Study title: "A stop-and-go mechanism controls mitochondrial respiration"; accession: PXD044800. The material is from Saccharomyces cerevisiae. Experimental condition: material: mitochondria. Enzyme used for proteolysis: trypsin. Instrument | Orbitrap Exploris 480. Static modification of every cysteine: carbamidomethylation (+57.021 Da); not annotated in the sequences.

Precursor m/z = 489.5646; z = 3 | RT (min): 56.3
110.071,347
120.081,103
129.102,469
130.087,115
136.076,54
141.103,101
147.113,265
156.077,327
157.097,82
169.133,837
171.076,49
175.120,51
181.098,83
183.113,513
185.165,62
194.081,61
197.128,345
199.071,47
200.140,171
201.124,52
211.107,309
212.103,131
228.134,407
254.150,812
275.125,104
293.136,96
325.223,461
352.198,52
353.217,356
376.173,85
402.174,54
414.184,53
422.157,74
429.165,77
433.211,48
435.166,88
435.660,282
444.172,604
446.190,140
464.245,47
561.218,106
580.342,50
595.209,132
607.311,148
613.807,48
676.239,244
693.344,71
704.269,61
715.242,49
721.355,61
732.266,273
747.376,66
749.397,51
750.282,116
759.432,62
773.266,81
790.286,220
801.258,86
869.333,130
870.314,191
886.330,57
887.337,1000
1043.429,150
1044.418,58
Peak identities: 110.071 is imm H; 129.102 is int(VG-CO); 156.077 is y(1); 157.097 is int(VG); 169.133 is int(PV-CO); 197.128 is int(PV); 200.140 is a(2); 211.107 is b(2)-NH3; 212.103 is int(NP); 228.134 is b(2); 254.150 is int(PVG); 275.125 is y(2)-H2O; 293.136 is y(2); 353.217 is int(PVGV); 435.166 is y(7)-H2O 2+; 435.660 is y(7)-NH3 2+; 444.172 is y(7) 2+; 446.190 is y(3); 464.245 is b(5)-NH3; 561.218 is y(4); 580.342 is b(6); 595.209 is int(PNDDH[+15.9949]); 676.239 is y(5); 732.266 is int(PNDDH[+15.9949]H); 773.266 is y(6)-NH3; 790.286 is y(6); 869.333 is y(7)-H2O; 870.314 is y(7)-NH3; 887.337 is y(7); 1043.429 is y(9)
Candidate sequences:
1) LNPVGVPNDDH[+15.9949]HH (prob. 75%)